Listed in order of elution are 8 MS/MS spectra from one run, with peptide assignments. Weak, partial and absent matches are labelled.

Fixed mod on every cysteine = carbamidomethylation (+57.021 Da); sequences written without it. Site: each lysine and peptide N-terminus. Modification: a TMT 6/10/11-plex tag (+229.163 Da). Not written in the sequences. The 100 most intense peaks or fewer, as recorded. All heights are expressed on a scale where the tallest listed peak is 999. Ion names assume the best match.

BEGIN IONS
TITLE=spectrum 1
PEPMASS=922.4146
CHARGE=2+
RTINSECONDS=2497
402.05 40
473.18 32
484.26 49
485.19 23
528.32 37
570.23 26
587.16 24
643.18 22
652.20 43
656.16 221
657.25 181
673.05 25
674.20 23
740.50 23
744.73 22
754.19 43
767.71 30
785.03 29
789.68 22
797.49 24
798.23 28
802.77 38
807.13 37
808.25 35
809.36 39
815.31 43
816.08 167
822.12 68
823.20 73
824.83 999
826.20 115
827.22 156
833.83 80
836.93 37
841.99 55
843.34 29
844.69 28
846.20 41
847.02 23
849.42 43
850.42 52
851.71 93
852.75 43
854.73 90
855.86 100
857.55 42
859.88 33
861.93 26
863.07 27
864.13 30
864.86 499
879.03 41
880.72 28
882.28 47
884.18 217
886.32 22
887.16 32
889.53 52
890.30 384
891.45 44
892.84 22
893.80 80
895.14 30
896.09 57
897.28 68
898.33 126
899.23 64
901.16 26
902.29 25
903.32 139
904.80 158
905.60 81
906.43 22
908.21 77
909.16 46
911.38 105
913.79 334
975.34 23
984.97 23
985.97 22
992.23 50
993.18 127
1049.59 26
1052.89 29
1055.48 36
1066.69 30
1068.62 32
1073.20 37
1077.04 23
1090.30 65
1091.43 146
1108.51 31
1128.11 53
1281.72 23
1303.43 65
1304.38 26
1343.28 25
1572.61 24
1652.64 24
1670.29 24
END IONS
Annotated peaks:
| m/z | ion |
|---|---|
| 484.26 | y4 |
| 570.23 | b4-NH3 |
| 587.16 | b4 |
| 656.16 | b5-H3PO4 or y12-H2O 2+ |
| 754.19 | b5 |
| 809.36 | y7 |
| 913.79 | parent-H2O 2+ |
| 993.18 | y9 |
| 1652.64 | b14-NH3 |
Ranked matches:
- GDNAS[+79.9663]PSPSGT[+79.9663]PLVR 60%
- GDNAS[+79.9663]PSPS[+79.9663]GTPLVR 10%
- GDNAS[+79.9663]PS[+79.9663]PSGTPLVR 10%
- something unlisted 20%
The peaks do not settle the modification site.

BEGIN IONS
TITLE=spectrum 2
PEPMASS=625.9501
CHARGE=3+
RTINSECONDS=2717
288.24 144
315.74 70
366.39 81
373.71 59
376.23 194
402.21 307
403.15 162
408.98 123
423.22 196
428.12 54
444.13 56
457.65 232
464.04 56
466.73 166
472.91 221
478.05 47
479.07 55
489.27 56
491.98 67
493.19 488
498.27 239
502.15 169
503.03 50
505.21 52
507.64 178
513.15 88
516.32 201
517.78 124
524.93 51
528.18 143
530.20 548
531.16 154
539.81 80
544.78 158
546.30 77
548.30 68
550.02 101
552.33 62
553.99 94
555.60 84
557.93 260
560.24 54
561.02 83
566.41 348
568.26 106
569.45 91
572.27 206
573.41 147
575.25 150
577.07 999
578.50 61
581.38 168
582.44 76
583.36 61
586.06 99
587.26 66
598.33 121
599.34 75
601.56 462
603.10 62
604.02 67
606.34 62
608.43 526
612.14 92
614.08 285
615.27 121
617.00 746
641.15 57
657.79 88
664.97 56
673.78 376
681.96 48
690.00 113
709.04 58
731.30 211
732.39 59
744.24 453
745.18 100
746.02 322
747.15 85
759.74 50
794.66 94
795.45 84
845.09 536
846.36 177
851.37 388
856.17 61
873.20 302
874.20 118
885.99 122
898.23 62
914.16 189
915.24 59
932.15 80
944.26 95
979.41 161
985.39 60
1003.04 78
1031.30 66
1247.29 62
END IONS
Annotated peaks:
| m/z | ion |
|---|---|
| 288.24 | y2 |
| 402.21 | y3 |
| 464.04 | b2 |
| 472.91 | y8 2+ |
| 493.19 | b7-H2O 2+ |
| 502.15 | b7 2+ |
| 513.15 | y4-NH3 |
| 516.32 | y9 2+ |
| 517.78 | b8-H3PO4 2+ |
| 530.20 | y4 |
| 531.16 | y4 iso1 |
| 575.25 | b9-H3PO4 2+ |
| 603.10 | a3 |
| 612.14 | y5-NH3 |
| 657.79 | y12-H3PO4 2+ |
| 673.78 | b10 2+ |
| 731.30 | y13-H3PO4 2+ |
| 744.24 | y6 |
| 745.18 | y6 iso1 |
| 746.02 | b4 |
| 794.66 | b12 2+ |
| 845.09 | b5 |
| 851.37 | b13 2+ |
| 873.20 | y7 |
| 874.20 | y7 iso1 |
| 914.16 | b6-H2O |
| 915.24 | b6-H2O iso1 |
| 932.15 | b6 |
| 944.26 | y8 |
| 1031.30 | y9 |
| 1247.29 | b9 |
Ranked matches:
- SM[+15.9949]S[+79.9663]DVSAEDVQNLR 80%
- S[+79.9663]M[+15.9949]SDVSAEDVQNLR 15%
The peaks do not settle the modification site.

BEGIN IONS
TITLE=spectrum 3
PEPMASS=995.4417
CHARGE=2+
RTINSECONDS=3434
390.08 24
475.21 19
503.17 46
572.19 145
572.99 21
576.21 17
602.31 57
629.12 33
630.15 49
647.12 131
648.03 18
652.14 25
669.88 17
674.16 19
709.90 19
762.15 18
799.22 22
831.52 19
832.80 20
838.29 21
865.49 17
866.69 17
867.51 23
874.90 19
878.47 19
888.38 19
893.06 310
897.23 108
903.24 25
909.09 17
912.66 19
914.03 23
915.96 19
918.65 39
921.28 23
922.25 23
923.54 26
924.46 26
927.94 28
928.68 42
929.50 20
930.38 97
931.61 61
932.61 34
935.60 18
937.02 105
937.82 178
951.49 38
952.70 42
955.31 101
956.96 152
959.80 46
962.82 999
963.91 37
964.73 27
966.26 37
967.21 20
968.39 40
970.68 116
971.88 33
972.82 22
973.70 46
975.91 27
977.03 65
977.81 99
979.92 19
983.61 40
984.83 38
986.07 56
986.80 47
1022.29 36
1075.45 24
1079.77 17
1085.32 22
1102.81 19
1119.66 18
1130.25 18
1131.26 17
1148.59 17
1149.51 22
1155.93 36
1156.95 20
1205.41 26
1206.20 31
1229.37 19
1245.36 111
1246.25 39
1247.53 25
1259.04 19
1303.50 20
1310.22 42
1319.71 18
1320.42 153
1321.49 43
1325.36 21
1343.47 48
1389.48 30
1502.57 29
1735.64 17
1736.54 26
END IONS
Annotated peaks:
| m/z | ion |
|---|---|
| 390.08 | y3 |
| 503.17 | b3 |
| 572.19 | b4-H3PO4 |
| 629.12 | y5-H2O |
| 630.15 | y5-NH3 |
| 647.12 | y5 |
| 648.03 | y5 iso1 |
| 652.14 | b4-H2O |
| 968.39 | b7 |
| 1022.29 | y8 |
| 1205.41 | y10-H2O |
| 1245.36 | b10-H3PO4 |
| 1246.25 | b10-H3PO4 iso1 |
| 1320.42 | y11 |
| 1321.49 | y11 iso1 |
| 1325.36 | b10-H2O |
| 1343.47 | b10 |
| 1389.48 | y12-H3PO4 |
| 1502.57 | b12-H3PO4 |
Ranked matches:
- GSES[+79.9663]PNSFLDQESQR 85%
- something unlisted 15%

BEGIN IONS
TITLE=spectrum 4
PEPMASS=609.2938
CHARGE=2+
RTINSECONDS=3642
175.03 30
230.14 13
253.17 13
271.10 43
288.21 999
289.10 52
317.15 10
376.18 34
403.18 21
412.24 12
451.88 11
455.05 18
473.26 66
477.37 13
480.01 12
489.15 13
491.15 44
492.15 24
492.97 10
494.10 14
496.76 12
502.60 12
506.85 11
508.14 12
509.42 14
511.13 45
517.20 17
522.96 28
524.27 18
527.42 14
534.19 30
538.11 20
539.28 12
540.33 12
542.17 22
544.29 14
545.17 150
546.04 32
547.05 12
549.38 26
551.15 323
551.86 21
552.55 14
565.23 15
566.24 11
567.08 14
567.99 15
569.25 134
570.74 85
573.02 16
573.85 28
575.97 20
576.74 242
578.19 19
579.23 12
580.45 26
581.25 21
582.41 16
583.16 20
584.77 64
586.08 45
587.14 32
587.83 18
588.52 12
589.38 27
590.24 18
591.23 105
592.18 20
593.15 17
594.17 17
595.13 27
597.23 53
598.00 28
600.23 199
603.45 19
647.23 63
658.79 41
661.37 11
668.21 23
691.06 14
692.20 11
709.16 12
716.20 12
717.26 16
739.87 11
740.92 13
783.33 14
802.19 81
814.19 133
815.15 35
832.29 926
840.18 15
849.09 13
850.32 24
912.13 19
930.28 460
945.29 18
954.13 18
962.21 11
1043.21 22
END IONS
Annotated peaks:
| m/z | ion |
|---|---|
| 175.03 | y1 |
| 271.10 | y2-NH3 |
| 288.21 | y2 |
| 376.18 | a2 |
| 403.18 | y3 |
| 473.26 | b3-H3PO4 |
| 534.19 | y4 |
| 586.08 | b4-H3PO4 |
| 600.23 | parent-H2O 2+ |
| 647.23 | y5 |
| 814.19 | y6 |
| 832.29 | b6-H3PO4 |
| 930.28 | b6 |
| 1043.21 | b7 |
Ranked matches:
- SSS[+79.9663]LMDIR 80%
- SS[+79.9663]SLMDIR 15%
The peaks do not settle the modification site.

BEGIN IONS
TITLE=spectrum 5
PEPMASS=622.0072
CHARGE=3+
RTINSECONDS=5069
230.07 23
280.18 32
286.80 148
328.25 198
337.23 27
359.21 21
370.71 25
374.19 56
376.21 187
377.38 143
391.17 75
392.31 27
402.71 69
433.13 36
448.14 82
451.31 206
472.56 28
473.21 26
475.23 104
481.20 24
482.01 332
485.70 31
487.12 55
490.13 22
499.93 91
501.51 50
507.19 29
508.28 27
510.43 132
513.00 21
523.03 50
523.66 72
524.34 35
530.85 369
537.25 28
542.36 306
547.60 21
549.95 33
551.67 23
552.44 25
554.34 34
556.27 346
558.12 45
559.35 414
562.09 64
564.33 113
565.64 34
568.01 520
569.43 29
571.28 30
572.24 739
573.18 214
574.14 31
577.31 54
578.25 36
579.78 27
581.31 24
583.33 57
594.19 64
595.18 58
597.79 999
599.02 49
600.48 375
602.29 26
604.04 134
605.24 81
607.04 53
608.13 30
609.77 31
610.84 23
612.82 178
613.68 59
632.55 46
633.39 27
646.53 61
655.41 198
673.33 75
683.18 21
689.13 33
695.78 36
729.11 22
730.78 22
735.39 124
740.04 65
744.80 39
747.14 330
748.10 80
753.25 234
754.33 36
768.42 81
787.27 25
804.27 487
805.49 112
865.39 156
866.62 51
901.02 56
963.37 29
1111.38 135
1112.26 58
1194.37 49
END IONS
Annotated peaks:
| m/z | ion |
|---|---|
| 286.80 | y3 2+ |
| 328.25 | y4-H3PO4 2+ |
| 376.21 | y1 |
| 451.31 | b6 2+ |
| 475.23 | y2 |
| 482.01 | y6 2+ or y7-H3PO4 2+ |
| 487.12 | b2 |
| 499.93 | b7 2+ |
| 510.43 | y8-H3PO4 2+ |
| 530.85 | y7 2+ |
| 556.27 | b8 2+ |
| 559.35 | y8 2+ |
| 572.24 | y3 |
| 573.18 | y3 iso1 |
| 597.79 | b9-H3PO4 2+ |
| 655.41 | y4-H3PO4 |
| 747.14 | b4 |
| 748.10 | b4 iso1 |
| 753.25 | y4 |
| 754.33 | y4 iso1 |
| 768.42 | y5-H3PO4 |
| 804.27 | b5 |
| 865.39 | y6-H3PO4 |
| 963.37 | y6 |
| 1111.38 | b8 |
| 1112.26 | b8 iso1 |
Ranked matches:
- EQIM[+15.9949]GPPIT[+79.9663]PVK 99%

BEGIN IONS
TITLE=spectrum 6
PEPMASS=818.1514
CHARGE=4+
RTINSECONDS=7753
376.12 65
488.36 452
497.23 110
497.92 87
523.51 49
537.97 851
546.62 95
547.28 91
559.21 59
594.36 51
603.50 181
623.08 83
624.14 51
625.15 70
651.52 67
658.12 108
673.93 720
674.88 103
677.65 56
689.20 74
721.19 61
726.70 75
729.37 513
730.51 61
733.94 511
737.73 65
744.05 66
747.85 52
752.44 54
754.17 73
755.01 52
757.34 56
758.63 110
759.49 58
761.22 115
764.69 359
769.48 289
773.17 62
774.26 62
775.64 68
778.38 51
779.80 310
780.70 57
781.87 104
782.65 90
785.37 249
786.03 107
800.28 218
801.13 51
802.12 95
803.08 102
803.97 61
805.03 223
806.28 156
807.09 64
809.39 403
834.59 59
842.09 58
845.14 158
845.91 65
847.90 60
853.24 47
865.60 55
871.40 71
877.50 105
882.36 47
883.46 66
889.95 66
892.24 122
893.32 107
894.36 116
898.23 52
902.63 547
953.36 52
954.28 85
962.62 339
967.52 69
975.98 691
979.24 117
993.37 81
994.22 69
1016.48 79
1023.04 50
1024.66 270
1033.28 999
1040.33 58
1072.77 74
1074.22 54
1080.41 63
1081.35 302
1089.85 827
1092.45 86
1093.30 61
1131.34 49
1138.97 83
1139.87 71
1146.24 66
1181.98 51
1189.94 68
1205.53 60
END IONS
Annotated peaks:
| m/z | ion |
|---|---|
| 559.21 | b3 |
| 623.08 | y5 |
| 658.12 | b4 |
| 673.93 | y12 2+ |
| 729.37 | b5 |
| 730.51 | b5 iso1 |
| 733.94 | b11 2+ |
| 737.73 | y13 2+ |
| 802.12 | y14 2+ |
| 845.14 | y15 2+ |
| 882.36 | y8 |
| 892.24 | b6 |
| 902.63 | y16 2+ |
| 962.62 | b15 2+ |
| 975.98 | y17 2+ |
| 979.24 | y9 |
| 993.37 | b7 |
| 1033.28 | y18 2+ |
| 1089.85 | y19 2+ or y20-H3PO4 2+ |
| 1092.45 | b8 |
| 1093.30 | b8 iso1 |
| 1138.97 | y20 2+ |
| 1205.53 | b9 |
Ranked matches:
- VDDVAYTVLNFNSQQPNRPTSAPSS[+79.9663]PR 55%
- VDDVAYTVLNFNSQQPNRPTSAPS[+79.9663]SPR 35%
- VDDVAYTVLNFNSQQPNRPTS[+79.9663]APSSPR 10%
The peaks do not settle the modification site.

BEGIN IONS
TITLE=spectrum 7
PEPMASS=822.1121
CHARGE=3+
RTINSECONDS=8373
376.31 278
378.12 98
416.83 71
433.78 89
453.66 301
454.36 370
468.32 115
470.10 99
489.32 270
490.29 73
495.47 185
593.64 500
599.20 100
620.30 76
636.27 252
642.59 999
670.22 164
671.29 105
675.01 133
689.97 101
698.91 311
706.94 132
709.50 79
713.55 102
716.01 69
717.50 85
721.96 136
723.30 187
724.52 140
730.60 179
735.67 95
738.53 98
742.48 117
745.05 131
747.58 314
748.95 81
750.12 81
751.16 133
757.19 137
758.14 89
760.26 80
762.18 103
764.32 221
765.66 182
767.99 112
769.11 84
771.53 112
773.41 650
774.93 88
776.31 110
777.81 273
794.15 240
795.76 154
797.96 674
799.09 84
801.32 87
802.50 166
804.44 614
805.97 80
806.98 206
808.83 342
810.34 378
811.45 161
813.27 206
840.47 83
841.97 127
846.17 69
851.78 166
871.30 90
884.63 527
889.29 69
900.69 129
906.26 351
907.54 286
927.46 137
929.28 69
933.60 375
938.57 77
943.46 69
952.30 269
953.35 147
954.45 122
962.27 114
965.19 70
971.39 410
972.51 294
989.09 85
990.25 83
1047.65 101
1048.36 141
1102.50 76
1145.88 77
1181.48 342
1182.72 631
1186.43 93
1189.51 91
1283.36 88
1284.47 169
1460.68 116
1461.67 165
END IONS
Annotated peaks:
| m/z | ion |
|---|---|
| 453.66 | y8 2+ |
| 470.10 | y4 |
| 593.64 | y10 2+ |
| 599.20 | y5 or b3 |
| 642.59 | y11 2+ |
| 670.22 | b4 |
| 698.91 | y12 2+ |
| 747.58 | y13 2+ |
| 906.26 | y8 |
| 933.60 | b15 2+ or y17 2+ |
| 943.46 | a7 |
| 971.39 | b7 |
| 972.51 | b7 iso1 |
| 1145.88 | b19 2+ |
| 1181.48 | b9 |
| 1186.43 | y10 |
| 1283.36 | y11 |
| 1460.68 | b12-H3PO4 |
Ranked matches:
- IQQALTSPLPVT[+79.9663]PPLEGTHR 98%

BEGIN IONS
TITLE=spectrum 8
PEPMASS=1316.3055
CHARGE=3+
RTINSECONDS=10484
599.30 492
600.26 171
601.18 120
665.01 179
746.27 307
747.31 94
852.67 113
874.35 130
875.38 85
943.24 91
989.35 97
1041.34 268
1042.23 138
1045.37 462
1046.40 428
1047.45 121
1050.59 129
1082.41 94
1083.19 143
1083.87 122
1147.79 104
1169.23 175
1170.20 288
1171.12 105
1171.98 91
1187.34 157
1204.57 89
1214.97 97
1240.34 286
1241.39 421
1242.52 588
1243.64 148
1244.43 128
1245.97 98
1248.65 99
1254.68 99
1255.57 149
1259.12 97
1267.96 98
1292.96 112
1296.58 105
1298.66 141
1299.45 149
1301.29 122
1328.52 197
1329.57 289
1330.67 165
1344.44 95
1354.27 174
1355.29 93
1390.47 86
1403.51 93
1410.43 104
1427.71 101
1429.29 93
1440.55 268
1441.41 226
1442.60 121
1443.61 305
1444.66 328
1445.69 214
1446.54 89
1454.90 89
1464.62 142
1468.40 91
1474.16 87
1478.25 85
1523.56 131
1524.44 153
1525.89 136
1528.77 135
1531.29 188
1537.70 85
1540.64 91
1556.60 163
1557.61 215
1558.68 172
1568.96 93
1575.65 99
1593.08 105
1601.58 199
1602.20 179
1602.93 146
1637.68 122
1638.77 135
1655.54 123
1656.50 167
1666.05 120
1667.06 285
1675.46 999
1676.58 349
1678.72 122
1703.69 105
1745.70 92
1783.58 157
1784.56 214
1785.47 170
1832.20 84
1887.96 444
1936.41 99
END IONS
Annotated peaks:
| m/z | ion |
|---|---|
| 599.30 | y5 |
| 600.26 | y5 iso1 |
| 746.27 | y6 |
| 747.31 | y6 iso1 |
| 874.35 | y7 |
| 875.38 | y7 iso1 |
| 1041.34 | b7 or b18-H2O 2+ |
| 1045.37 | y9 |
| 1050.59 | b18 2+ |
| 1082.41 | y20 2+ |
| 1169.23 | b9 |
| 1240.34 | b10 |
| 1241.39 | y11 |
| 1328.52 | y12 |
| 1354.27 | y25 2+ |
| 1443.61 | y13 |
| 1444.66 | y28-H2O 2+ |
| 1556.60 | y14 or b14-H3PO4 |
| 1601.58 | b29 2+ |
| 1703.69 | y15 |
| 1783.58 | b15 |
| 1784.56 | b15 iso1 |
Ranked matches:
- ADSS[+79.9663]EELGAAAETLETQSGSFLDSPVGNQFPTLIR 45%
- ADS[+79.9663]SEELGAAAETLETQSGSFLDSPVGNQFPTLIR 40%
- something unlisted 15%
The peaks do not settle the modification site.

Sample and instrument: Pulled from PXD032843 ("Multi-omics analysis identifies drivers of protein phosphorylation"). The sample is from Mus musculus. Recorded for this sample: strain: Collaborative Cross strains (mixed in multiplex); material: liver; treatment: fasted 6 hours; extract: Fe-NTA phosphopeptide enrichment; multiplexed samples: male and female mice of 58 Collaborative Cross strains plus pooled reference. enzyme=trypsin. The method of fragmentation was CID. Fragment masses are of low resolution, good to about 0.5 m/z.